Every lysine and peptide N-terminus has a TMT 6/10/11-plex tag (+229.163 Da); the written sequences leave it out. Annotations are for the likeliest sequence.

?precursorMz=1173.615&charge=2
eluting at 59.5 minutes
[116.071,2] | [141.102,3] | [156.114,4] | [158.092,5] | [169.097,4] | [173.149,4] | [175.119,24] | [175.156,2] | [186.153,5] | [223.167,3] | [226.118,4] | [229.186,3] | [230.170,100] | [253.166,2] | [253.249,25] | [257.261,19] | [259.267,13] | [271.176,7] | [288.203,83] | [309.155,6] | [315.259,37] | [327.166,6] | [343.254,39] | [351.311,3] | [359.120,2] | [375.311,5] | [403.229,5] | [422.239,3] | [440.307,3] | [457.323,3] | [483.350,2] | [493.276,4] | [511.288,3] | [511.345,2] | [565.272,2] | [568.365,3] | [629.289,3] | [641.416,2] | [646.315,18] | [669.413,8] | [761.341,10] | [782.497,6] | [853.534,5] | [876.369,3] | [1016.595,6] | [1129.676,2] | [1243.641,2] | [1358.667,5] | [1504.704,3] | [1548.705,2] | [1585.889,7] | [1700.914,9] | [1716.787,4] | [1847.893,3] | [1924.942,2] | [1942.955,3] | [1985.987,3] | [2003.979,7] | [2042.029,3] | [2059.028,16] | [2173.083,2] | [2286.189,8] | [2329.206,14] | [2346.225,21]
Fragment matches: 141.102: int. PA-CO; 158.092: y1-NH3; 169.097: int. PA; 175.119: y1; 226.118: int. PAG; 230.170: tag ion; 271.176: y2-NH3; 288.203: y2; 315.259: a1; 327.166: int. PAGT; 343.254: b1; 359.120: int. DNE; 403.229: y3; 440.307: b2; 483.350: a3; 511.288: int. PAGTIA; 511.345: b3; 568.365: b4; 629.289: y5-NH3; 641.416: a5; 646.315: y5; 669.413: b5; 761.341: y6; 782.497: b6; 853.534: b7; 876.369: y7; 1016.595: b8; 1129.676: b9; 1585.889: b13; 1700.914: b14; 2003.979: y18; 2059.028: b17; 2346.225: prec
Best match: LPAGTIAYLANRDDNEDLR - 0.99
PTMs: only the fixed ones
Elemental formula: C98[13C]4H165N28[15N]O34
Bond coverage: 15 of 18
Order taken from the database: A10-R12, N15-E16

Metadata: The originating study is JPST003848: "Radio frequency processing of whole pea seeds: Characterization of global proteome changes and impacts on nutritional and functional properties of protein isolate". The sample is from Lathyrus oleraceus subsp. oleraceus. Sample details: material: seed protein isolate. The digest was prepared with trypsin. Tandem mass spectra were obtained on Q Exactive.